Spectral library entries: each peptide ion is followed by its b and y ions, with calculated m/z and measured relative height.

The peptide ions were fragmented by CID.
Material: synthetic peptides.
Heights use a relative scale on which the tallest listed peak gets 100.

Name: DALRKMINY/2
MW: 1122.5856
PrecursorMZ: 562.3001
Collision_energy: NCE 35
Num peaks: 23
182.081 14 y1
187.071 7 b2
228.632 7 b4^2
292.679 1 b5^2
296.124 21 y2
300.155 8 b3
334.675 1 y5^2
358.200 4 b6^2
409.208 7 y3
412.726 2 y6^2
414.742 16 b7^2
456.257 13 b4
469.268 15 y7^2
471.763 38 b8^2
504.787 100 y8^2
540.249 31 y4
584.352 16 b5
668.344 28 y5
715.392 34 b6
824.445 7 y6
828.476 84 b7
937.529 4 y7
942.519 8 b8

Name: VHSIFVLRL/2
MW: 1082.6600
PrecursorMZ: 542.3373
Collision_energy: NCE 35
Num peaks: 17
219.129 1 b4^2
237.135 52 b2
288.203 4 y2
324.167 12 b3
342.197 1 b6^2
401.287 6 y3
437.251 5 b4
476.790 66 b8^2
492.803 33 y8^2
500.355 7 y4
584.319 4 b5
647.424 24 y5
683.388 4 b6
760.508 18 y6
796.472 3 b7
847.540 100 y7
952.573 5 b8

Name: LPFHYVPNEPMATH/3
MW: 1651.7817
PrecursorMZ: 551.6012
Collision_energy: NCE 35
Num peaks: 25
211.144 2 b2
257.124 3 y2
278.631 30 y5^2
328.162 6 y3
379.205 12 b6^2
427.732 6 b7^2
448.700 100 y8^2
459.202 10 y4
484.753 7 b8^2
495.271 4 b4
498.234 4 y9^2
556.255 4 y5
597.801 4 b10^2
658.335 4 b5
663.321 2 b11^2
685.297 5 y6
698.840 1 b12^2
721.830 2 y12^2
749.363 5 b13^2
757.403 63 b6
770.356 5 y13^2
799.340 3 y7
896.393 7 y8
968.499 3 b8
1097.542 13 b9

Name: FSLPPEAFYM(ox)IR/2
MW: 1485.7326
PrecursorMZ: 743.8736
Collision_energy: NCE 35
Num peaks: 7
521.755 1 y8^2
570.281 100 y9^2
598.302 2 y4
626.823 13 y10^2
816.407 2 y6
1042.503 5 y8
1139.555 9 y9

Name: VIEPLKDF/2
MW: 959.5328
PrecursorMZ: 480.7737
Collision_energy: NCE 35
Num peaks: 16
166.086 7 y1
213.160 50 b2
281.113 9 y2
342.202 33 b3
374.697 7 y6^2
398.234 9 b7^2
409.208 5 y3
431.239 5 y7^2
439.255 1 b4
522.292 2 y4
552.339 2 b5
619.345 79 y5
680.434 2 b6
748.388 100 y6
795.461 9 b7
861.472 2 y7

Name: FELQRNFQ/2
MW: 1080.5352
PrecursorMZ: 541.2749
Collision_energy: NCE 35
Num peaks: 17
277.118 73 b2
282.648 2 y4^2
294.145 14 y2
390.202 20 b3
394.706 6 b6^2
403.219 46 y6^2
408.188 8 y3
467.741 4 y7^2
468.240 16 b7^2
518.261 32 b4
564.289 36 y4
674.362 14 b5
692.347 46 y5
788.405 26 b6
805.432 100 y6
934.474 4 y7
935.473 65 b7

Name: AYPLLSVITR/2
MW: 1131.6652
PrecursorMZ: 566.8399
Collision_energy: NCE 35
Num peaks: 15
235.108 4 b2
276.167 2 y2
389.251 3 y3
445.245 1 b4
449.790 100 y8^2
488.319 3 y4
558.329 10 b5
575.351 6 y5
645.361 2 b6
688.435 3 y6
744.429 2 b7
801.519 1 y7
857.513 3 b8
898.572 18 y8
958.561 1 b9

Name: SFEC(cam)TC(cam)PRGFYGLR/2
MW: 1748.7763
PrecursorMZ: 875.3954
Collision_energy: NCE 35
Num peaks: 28
288.203 1 y2
345.224 5 y3
364.150 4 b3
483.269 6 y8^2
508.288 10 y4
524.181 5 b4
563.285 9 y9^2
613.809 9 y10^2
621.755 1 b10^2
625.229 2 b5
655.356 8 y5
693.824 100 y11^2
703.287 2 b11^2
712.378 48 y6
731.798 2 b12^2
758.345 8 y12^2
785.259 3 b6
788.340 2 b13^2
831.879 7 y13^2
868.479 2 y7
965.532 7 y8
1038.413 20 b8
1095.435 3 b9
1125.562 1 y9
1242.503 8 b10
1405.566 8 b11
1462.588 8 b12
1575.672 25 b13

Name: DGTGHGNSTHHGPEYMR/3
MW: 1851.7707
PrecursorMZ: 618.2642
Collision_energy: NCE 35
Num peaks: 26
331.125 1 b4
445.203 30 y7^2
468.184 9 b5
469.223 7 y3
482.697 4 b10^2
513.732 4 y8^2
525.205 3 b6
551.226 18 b11^2
564.256 4 y9^2
579.737 100 b12^2
598.265 5 y4
607.772 6 y10^2
639.248 2 b7
664.794 5 y11^2
693.304 25 y12^2
695.318 18 y5
726.280 2 b8
752.340 45 y6
761.834 15 y13^2
774.317 8 b15^2
790.345 15 y14^2
827.328 3 b9
839.837 3 b16^2
840.868 4 y15^2
889.398 11 y7
964.387 14 b10

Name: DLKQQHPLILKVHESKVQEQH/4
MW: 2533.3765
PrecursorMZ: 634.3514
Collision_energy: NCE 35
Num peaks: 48
284.135 5 y2
357.213 3 b3
375.698 14 b6^2
413.178 3 y3
424.225 3 b7^2
428.220 16 y7^2
450.237 3 y11^3
471.957 3 b12^3
480.767 11 b8^2
485.272 8 b4
492.741 5 y8^2
517.644 14 b13^3
525.626 8 y13^3
537.309 8 b9^2
541.237 11 y4
561.270 30 y9^2
563.321 5 y14^3
589.669 38 b15^3
593.851 14 b10^2
610.805 11 y10^2
613.330 11 b5
640.305 14 y5
641.358 5 y16^3
657.898 3 b11^2
665.390 14 b17^3
674.852 19 y11^2
684.045 11 y17^3
707.432 16 b12^2
708.076 8 b18^3
726.731 32 y18^3
731.394 27 y12^2
750.389 86 b6
751.090 100 b19^3
768.400 8 y6
769.429 84 y19^3
775.962 16 b13^2
787.936 73 y13^2
793.776 54 b20^3
807.124 8 y20^3
840.483 24 b14^2
844.478 16 y14^2
855.432 19 y7
883.999 19 b15^2
893.005 84 y15^2
948.047 8 b16^2
961.534 8 y16^2
984.474 8 y8
1121.533 5 y9

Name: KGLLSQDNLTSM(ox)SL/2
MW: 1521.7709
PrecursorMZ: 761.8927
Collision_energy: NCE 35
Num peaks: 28
219.134 2 y2
299.208 4 b3
366.169 16 y3
412.292 25 b4
453.201 27 y4
485.272 2 b9^2
499.324 12 b5
535.796 3 b10^2
554.249 35 y5
579.312 6 b11^2
627.382 17 b6
652.829 42 b12^2
667.333 15 y6
696.345 64 b13^2
742.409 21 b7
781.376 9 y7
856.452 17 b8
896.403 9 y8
969.536 91 b9
1024.462 7 y9
1070.584 100 b10
1111.494 27 y10
1157.616 34 b11
1224.578 7 y11
1304.651 15 b12
1337.662 1 y12
1391.683 1 b13
1394.683 1 y13

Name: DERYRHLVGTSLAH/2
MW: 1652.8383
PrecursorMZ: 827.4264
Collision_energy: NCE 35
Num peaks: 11
585.299 2 y6
657.831 1 b11^2
684.367 3 y7
705.392 15 y12^2
714.373 3 b12^2
720.342 4 b5
749.892 19 b13^2
769.913 100 y13^2
797.452 5 y8
934.510 4 y9
1253.675 2 y11

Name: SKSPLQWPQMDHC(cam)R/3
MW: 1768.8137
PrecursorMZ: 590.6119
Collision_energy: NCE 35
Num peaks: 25
175.119 3 y1
216.134 12 b2
236.608 1 y3^2
303.166 7 b3
335.150 1 y2
359.642 1 y5^2
414.224 2 b7^2
423.671 1 y6^2
462.751 2 b8^2
472.209 18 y3
513.303 3 b5
526.780 3 b9^2
565.237 13 y8^2
629.266 2 y9^2
641.362 4 b6
685.808 3 y10^2
718.276 6 y5
734.335 68 y11^2
777.851 100 y12^2
798.358 5 b13^2
827.441 5 b7
846.335 2 y6
943.387 9 y7
1052.552 1 b9
1129.467 2 y8